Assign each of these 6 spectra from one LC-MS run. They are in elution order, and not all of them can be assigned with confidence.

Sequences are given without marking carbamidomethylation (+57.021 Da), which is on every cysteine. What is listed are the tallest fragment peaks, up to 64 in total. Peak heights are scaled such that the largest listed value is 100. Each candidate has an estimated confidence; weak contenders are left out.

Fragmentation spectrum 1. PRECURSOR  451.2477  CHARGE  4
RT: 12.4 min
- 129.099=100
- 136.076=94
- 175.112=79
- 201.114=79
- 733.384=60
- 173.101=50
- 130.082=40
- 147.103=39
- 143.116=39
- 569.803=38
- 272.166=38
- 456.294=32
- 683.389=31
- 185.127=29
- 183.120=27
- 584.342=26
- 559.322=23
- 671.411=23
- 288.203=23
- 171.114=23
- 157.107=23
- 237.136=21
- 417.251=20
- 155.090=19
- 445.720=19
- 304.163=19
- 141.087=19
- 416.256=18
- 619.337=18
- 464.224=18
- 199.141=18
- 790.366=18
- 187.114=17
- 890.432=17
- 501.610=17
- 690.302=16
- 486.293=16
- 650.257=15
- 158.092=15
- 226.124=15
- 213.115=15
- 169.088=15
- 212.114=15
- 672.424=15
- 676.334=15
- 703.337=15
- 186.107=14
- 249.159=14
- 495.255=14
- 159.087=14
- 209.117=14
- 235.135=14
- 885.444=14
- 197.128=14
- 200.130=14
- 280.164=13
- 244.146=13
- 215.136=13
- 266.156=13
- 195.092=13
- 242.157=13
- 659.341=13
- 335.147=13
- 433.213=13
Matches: {"AEVHKVPRPENEQLR": "90%"}
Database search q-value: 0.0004
Protein match: Protein LSM14 homolog A (Lsm14a, Q8K2F8)
Protein positions: 239-253
Labelled peaks: 288.203 -> y2 | 416.256 -> y3 | 659.341 -> y5 | 885.444 -> y7 | 569.803 -> y9^2+ | 619.337 -> y10^2+ | 683.389 -> y11^2+ | 501.610 -> y12^3+ | 157.107 -> y1-H2O | 158.092 -> y1-NH3

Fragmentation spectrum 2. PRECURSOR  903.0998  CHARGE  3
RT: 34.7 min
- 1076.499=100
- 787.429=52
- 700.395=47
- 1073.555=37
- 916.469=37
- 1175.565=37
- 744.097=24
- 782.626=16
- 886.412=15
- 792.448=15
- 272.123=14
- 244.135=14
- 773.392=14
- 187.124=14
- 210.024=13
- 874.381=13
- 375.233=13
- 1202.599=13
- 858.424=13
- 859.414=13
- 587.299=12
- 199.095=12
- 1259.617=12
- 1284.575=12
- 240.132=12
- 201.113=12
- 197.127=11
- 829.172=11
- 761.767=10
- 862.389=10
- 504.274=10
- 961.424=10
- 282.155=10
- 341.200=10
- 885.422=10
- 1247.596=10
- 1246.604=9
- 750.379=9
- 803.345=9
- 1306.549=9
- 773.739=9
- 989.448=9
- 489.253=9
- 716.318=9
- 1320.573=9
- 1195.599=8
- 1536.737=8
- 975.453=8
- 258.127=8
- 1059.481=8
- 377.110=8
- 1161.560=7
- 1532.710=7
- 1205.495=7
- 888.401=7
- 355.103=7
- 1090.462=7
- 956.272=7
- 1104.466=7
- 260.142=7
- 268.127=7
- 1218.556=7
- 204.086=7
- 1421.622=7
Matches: {"SVKEDTLSTGAEENAVCESPVETVR": "90%"}
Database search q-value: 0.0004
Protein match: Breast carcinoma-amplified sequence 1 homolog (Bcas1, Q80YN3)
Protein positions: 425-449
Labelled peaks: 375.233 -> y3 | 504.274 -> y4 | 700.395 -> y6 | 787.429 -> y7 | 916.469 -> y8 | 1076.499 -> y9 | 1175.565 -> y10 | 1246.604 -> y11 | 773.392 -> b7 | 1532.710 -> b15 | 1059.481 -> y9-NH3 | 377.110 -> internal CES

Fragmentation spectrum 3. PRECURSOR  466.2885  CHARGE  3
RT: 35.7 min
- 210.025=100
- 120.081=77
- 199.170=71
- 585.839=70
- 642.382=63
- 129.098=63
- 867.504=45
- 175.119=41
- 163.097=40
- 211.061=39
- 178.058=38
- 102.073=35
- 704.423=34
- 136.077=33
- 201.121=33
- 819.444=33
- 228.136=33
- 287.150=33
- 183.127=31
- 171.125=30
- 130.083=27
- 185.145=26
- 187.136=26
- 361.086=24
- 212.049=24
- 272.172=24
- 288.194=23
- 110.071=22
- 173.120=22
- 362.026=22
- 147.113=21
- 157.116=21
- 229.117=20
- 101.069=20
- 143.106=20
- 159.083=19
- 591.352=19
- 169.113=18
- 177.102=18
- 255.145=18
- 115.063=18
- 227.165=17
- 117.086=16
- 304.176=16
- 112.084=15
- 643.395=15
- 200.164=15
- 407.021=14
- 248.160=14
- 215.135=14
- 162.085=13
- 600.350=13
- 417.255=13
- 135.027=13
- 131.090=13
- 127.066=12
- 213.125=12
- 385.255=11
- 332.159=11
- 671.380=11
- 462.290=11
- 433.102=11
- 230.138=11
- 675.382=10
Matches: {"ILFRPVASQLPR": "99%"}
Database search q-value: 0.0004
Protein match: Prohibitin 1 (Phb1, P67778)
Protein positions: 94-105
Labelled peaks: 175.119 -> y1 | 272.172 -> y2 | 385.255 -> y3 | 600.350 -> y5 | 671.380 -> y6 | 867.504 -> y8 | 585.839 -> y10^2+ | 642.382 -> y11^2+ | 255.145 -> y2-NH3 | 120.081 -> immonium F

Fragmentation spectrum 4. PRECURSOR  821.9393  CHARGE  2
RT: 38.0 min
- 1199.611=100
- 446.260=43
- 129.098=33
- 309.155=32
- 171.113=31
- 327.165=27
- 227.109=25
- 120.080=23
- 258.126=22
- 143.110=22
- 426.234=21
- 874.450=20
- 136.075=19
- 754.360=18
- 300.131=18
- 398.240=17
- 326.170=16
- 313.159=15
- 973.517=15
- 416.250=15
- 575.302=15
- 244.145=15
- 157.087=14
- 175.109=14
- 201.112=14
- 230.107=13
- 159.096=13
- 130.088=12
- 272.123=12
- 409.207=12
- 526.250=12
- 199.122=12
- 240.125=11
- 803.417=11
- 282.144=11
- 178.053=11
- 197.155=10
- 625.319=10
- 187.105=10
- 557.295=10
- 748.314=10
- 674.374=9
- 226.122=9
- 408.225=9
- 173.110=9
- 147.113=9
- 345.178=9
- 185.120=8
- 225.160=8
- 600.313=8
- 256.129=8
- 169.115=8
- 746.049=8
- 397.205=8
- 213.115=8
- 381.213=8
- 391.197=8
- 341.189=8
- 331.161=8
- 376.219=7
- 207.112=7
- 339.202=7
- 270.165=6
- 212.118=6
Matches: {"GLSSVPEVAEVEPTTK": "90%"}
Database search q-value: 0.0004
Protein match: Microtubule-associated protein 2 (Map2, P20357)
Protein positions: 1020-1035
Labelled peaks: 147.113 -> y1 | 446.260 -> y4 | 575.302 -> y5 | 674.374 -> y6 | 803.417 -> y7 | 874.450 -> y8 | 973.517 -> y9 | 1199.611 -> y11 | 600.313 -> y11^2+ | 171.113 -> b2 | 345.178 -> b4 | 130.088 -> y1-NH3 | 557.295 -> y5-H2O | 327.165 -> b4-H2O | 426.234 -> b5-H2O | 326.170 -> internal VPE | 397.205 -> internal PEVA | 526.250 -> internal PEVAE | 625.319 -> internal PEVAEV

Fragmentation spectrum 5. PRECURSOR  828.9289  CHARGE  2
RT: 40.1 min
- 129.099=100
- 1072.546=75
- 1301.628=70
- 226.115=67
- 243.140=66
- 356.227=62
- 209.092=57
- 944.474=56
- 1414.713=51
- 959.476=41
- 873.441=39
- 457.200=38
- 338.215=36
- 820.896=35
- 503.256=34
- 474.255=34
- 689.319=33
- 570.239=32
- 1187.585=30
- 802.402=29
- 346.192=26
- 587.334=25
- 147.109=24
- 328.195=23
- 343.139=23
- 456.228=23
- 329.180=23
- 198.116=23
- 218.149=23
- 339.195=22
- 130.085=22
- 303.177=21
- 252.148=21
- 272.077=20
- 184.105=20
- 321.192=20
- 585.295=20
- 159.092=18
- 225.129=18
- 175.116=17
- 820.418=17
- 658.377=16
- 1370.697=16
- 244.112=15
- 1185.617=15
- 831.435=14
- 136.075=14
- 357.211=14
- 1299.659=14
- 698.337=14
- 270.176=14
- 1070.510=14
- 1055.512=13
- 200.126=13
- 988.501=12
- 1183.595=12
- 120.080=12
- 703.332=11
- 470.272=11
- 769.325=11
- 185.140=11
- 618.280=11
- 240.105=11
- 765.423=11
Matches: {"QNANLQTAIAEAEQR": "90%"}
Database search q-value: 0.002
Labelled peaks: 175.116 -> y1 | 303.177 -> y2 | 503.256 -> y4 | 703.332 -> y6 | 988.501 -> y9 | 1414.713 -> y13

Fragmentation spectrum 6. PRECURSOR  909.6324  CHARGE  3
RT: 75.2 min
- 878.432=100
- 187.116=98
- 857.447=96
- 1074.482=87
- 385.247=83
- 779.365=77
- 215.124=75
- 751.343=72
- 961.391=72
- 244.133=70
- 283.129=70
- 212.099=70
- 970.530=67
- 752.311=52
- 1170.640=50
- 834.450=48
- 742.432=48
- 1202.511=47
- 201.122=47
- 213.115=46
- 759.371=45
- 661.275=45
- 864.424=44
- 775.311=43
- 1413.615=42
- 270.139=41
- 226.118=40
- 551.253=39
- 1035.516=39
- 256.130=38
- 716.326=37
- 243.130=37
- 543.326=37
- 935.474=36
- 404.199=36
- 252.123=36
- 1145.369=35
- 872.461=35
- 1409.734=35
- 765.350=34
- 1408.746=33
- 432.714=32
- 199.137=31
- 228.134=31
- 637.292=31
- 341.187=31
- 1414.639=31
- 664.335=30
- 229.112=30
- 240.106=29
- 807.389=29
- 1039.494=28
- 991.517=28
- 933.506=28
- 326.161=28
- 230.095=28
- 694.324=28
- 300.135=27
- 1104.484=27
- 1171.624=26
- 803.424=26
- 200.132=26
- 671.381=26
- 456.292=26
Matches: none found
Part of the spectrum fits: VAGTWYSLAM(+15.99)AASDISLLDAQSAPLR/3 at m/z 908.46, with 228.134 -> b3 | 456.292 -> y4 | 543.326 -> y5 | 671.381 -> y6 | 857.447 -> y8 | 970.530 -> y9 | 1170.640 -> y11

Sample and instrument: Organism of origin: Mus musculus. Conditions of this sample: extract: anti-Kv1.2 immunoprecipitate (CHAPS-solubilised). The protease here was trypsin. The measurements were made on Q Exactive.